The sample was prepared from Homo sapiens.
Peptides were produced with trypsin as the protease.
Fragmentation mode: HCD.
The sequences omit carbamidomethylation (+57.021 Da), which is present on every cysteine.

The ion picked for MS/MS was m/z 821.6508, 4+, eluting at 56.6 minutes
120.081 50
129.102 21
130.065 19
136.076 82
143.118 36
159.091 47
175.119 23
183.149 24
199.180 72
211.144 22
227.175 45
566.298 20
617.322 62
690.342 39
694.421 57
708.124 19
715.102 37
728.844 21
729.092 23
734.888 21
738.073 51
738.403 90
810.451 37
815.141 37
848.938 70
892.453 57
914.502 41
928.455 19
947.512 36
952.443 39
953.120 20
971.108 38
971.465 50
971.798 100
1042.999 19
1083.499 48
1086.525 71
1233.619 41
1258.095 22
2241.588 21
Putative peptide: LLSN[Deamidated]PLMGDAVSDWSPMHEAAIHGHQLSLR
Reliability: likely, 80%
Close rivals: LLSNPLMGDAVSDWSPMHEAAIHGHQLSLR at M+1 (unlikely, 5%)
Species: Homo sapiens
Measured neutral mass: 3282.574 Da
Annotated peaks for the first candidate:
120.081 50 ?
129.102 21 ?
130.065 19 ?
136.076 82 ?
143.118 36 ?
159.091 47 W immonium
175.119 23 y1
183.149 24 ?
199.180 72 a2
211.144 22 ?
227.175 45 b2
566.298 20 y15^3
617.322 62 ?
690.342 39 ?
694.421 57 ?
708.124 19 ?
715.102 37 ?
728.844 21 ?
729.092 23 ?
734.888 21 y13^2
738.073 51 ?
738.403 90 ?
810.451 37 y7
815.141 37 ?
848.938 70 y15^2
892.453 57 y16^2
914.502 41 ?
928.455 19 ?
947.512 36 y8
952.443 39 y26^3
953.120 20 ?
971.108 38 ?
971.465 50 ?
971.798 100 ?
1042.999 19 y18^2
1083.499 48 ?
1086.525 71 y19^2
1233.619 41 ?
1258.095 22 ?
2241.588 21 ?